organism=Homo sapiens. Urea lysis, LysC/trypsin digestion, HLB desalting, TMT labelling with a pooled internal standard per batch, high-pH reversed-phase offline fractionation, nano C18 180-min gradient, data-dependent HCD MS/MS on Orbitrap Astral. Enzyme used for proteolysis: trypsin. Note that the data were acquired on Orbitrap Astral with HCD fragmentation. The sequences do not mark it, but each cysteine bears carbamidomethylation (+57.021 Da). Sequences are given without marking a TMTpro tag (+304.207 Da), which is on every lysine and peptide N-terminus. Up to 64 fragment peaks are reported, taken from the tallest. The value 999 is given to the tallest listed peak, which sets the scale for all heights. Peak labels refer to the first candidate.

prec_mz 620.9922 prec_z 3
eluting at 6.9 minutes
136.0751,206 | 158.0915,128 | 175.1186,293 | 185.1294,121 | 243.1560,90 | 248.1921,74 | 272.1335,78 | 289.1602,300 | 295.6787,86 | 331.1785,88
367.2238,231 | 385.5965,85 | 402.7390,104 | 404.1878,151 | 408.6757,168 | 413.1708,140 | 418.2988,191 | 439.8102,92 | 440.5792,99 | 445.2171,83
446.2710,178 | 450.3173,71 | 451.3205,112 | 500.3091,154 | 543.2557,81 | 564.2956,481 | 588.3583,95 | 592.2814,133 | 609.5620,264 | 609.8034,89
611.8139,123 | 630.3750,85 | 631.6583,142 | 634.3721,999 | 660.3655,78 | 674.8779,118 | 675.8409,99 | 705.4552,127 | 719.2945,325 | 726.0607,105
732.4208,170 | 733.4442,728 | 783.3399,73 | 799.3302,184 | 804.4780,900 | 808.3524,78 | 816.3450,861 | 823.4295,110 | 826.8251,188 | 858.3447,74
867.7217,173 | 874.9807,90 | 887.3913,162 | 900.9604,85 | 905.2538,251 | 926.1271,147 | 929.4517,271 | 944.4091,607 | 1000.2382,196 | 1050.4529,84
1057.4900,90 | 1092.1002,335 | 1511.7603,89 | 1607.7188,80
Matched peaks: {"y1-NH3": 158.0915, "y1": 175.1186, "int(AI)": 185.1294, "y2-NH3": 272.1335, "y2": 289.1602, "y3": 404.1878, "y7++": 408.6757, "b1": 418.2988, "b3": 634.3721, "y6": 719.2945, "b4": 733.4442, "y7-NH3": 799.3302, "b5": 804.4780, "y7": 816.3450, "y8": 887.3913, "y9": 944.4091, "y10": 1057.4900}
Peptide candidates:
1. LTDVAIGAPGEEDNR | 99%
Molecular formula: C72[13C]7H130N20[15N]2O29
Calculated mass: 1859.9550 Da
Mass error: -0.1 ppm
Cleavages seen: 11 of 14
Source protein: Integrin alpha-M (ITGAM, P11215)
Organism: Homo sapiens
Precursor neutral mass: 1859.955 Da
Order taken from the database: T2-D3, G10-E12